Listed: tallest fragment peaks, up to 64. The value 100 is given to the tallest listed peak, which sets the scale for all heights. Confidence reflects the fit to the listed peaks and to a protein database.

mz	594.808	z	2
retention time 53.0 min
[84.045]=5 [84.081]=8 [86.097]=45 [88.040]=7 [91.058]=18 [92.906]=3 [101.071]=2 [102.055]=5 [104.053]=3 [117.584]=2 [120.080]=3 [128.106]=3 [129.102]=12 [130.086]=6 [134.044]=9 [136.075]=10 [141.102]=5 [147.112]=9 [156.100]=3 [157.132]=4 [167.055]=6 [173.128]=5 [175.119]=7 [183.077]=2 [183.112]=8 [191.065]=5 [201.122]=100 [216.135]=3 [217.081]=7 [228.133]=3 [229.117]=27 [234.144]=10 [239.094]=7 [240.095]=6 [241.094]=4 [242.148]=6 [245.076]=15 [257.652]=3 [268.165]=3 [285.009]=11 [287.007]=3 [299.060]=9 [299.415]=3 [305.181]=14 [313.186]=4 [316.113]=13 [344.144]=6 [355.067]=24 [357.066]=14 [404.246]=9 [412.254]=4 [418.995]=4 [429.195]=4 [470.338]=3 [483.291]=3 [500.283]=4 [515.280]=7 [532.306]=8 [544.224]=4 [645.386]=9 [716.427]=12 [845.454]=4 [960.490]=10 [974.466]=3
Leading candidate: DLDEAIQVASK (almost certain, 99%)
Mods: none; Formula: C50H85N13O20; Monoisotopic mass: 1187.6034 Da; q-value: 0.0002; From protein: YCII-related domain-containing protein (NITMOv2_0940, A0A0K2G928); Protein positions: 130-140; Order not fixed by the main ion series: D1-L2
Peak assignments:
- imm. E-18, 84.045
- imm. K-17, 84.081
- imm. L/I, 86.097
- a1, 88.040
- imm. Q, 101.071
- imm. E, 102.055
- y1-18, 129.102
- y1-17, 130.086
- y1, 147.112
- a2, 201.122
- y2-18, 216.135
- internal DE-28, 217.081
- internal QV, 228.133
- b2, 229.117
- y2, 234.144
- internal IQ, 242.148
- internal DE, 245.076
- y5-18(2+), 257.652
- y3, 305.181
- internal AIQ, 313.186
- internal DEA, 316.113
- b3, 344.144
- y4, 404.246
- internal AIQV, 412.254
- internal LDEA, 429.195
- y5-17, 515.280
- y5, 532.306
- b5, 544.224
- y6, 645.386
- y7, 716.427
- y9, 960.490

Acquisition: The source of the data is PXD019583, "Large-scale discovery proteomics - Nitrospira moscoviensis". Material from Nitrospira moscoviensis was analysed. Sample conditions: run type: fraction series; strain: M-1; genome: NZ_CP011801.1; material: cells; medium: NOB mineral salts medium with nitrite; setting: membrane bioreactor, steady state; extract: soluble protein fraction, high pH reversed-phase fractionated; fraction: high pH fraction 2. The protease here was trypsin. Analysis was carried out on Q Exactive.